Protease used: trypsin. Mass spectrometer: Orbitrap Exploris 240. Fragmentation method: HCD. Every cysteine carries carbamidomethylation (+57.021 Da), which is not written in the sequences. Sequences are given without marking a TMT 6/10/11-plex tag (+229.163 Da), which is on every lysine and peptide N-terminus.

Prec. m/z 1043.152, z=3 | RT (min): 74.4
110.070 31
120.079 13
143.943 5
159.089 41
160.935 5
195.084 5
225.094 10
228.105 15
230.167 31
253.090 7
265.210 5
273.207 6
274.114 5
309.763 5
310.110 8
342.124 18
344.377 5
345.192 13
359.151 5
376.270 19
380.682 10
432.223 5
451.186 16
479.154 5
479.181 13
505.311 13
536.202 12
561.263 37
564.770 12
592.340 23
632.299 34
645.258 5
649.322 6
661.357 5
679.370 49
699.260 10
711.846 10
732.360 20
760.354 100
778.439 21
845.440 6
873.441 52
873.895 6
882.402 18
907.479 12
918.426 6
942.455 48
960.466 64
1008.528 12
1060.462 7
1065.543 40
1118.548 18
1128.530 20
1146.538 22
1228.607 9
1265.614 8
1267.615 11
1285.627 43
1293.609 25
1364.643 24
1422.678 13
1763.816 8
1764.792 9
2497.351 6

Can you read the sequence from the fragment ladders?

Neutral precursor mass: 3126.434 Da, from m/z 1043.152 at charge 3+.

Reading from the C-terminal end, the y series starts at water plus a proton (19.018):
y1 376.270: +357.252 = K(+229.16)
y2 505.311: +129.041 = E
y3 592.340: +87.029 = S
y4 679.370: +87.030 = S
y5 778.439: +99.069 = V
y6 907.479: +129.040 = E
y7 1008.528: +101.049 = T
y8 1065.543: +57.015 = G
y9 1228.607: +163.064 = Y
y10 1285.627: +57.020 = G
y11 1422.678: +137.051 = H
y 1763.816: +341.138 = a gap that this step does not resolve
From the last y ion to the whole peptide (MH+): 1363.63 = a gap that this step does not resolve

b ions read from the N-terminal end; the starting point is a proton (1.007):
b1 345.192: +344.185 = D with the terminal +229.16
b2 432.223: +87.031 = S
b3 561.263: +129.040 = E
b4 632.299: +71.036 = A
b5 760.354: +128.055 = Q
b6 873.441: +113.087 = L/I
b7 960.466: +87.025 = S
b8 1146.538: +186.072 = W
b9 1293.609: +147.071 = F
b10 1364.643: +71.034 = A

Combined: DSEAQLSWFA<gap 341.138>HGYGTEVSSEK. These steps give only the mass of each gap. L = Leu or Ile.

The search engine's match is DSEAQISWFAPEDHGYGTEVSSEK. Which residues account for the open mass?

341.138 Da is PED, whose residues add up to 341.122.
Total: 3126.482 Da calculated, 3126.434 Da from the precursor.

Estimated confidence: firm, 99%
Interpreted peaks: 110.07 imm. H | 120.08 imm. F | 159.09 imm. W | 195.08 internal HG | 225.09 internal DH-CO | 230.17 intact tag | 253.09 internal DH | 274.11 internal SW | 310.11 internal DHG | 342.12 internal PED | 345.19 b1 | 376.27 y1 | 432.22 b2 | 479.18 internal PEDH | 505.31 y2 | 536.20 internal PEDHG | 561.26 b3 | 592.34 y3 | 632.30 b4 | 661.36 y4-H2O | 679.37 y4 | 699.26 internal PEDHGY | 711.85 y11++ | 732.36 a5 | 760.35 b5 | 778.44 y5 | 845.44 a6 | 873.44 b6 | 873.90 y14-NH3++ | 882.40 y14++ | 907.48 y6 | 942.46 b7-H2O | 960.47 b7 | 1008.53 y7 | 1060.46 b17++ | 1065.54 y8 | 1118.55 a8 | 1128.53 b8-H2O | 1146.54 b8 | 1228.61 y9 | 1265.61 a9 | 1267.62 y10-H2O | 1285.63 y10 | 1293.61 b9 | 1364.64 b10 | 1422.68 y11 | 1763.82 y14